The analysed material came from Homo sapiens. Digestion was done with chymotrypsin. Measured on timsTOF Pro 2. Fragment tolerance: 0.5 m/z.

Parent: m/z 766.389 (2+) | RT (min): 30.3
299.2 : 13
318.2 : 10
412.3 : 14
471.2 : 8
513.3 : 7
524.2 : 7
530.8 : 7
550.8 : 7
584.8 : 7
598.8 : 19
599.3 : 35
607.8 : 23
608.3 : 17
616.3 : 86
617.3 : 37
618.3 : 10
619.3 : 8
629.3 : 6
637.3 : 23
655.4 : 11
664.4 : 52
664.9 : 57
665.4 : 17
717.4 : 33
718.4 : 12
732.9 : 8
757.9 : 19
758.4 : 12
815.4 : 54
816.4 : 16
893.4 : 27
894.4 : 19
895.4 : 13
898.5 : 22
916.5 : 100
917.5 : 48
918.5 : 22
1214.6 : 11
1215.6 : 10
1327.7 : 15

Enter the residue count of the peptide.
It contains 13 residues.

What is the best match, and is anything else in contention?
#1 ELRETSVTPSNLW | 0.99

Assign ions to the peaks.
y2+: 318.2
y5+: 616.3
y6+: 717.4
y7+: 816.4
b5+: 629.3
b7+: 815.4
b8+: 916.5
b10++: 550.8
b11+: 1214.6
b11++: 607.8
b12+: 1327.7
b12++: 664.4
b8-H2O+: 898.5
y5+ M+1: 617.3
y6+ M+1: 718.4
b8+ M+1: 917.5
b11+ M+1: 1215.6

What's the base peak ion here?
Peak m/z 916.5 -> b8+: the first 8 residues (ELRETSVT), charge 1+.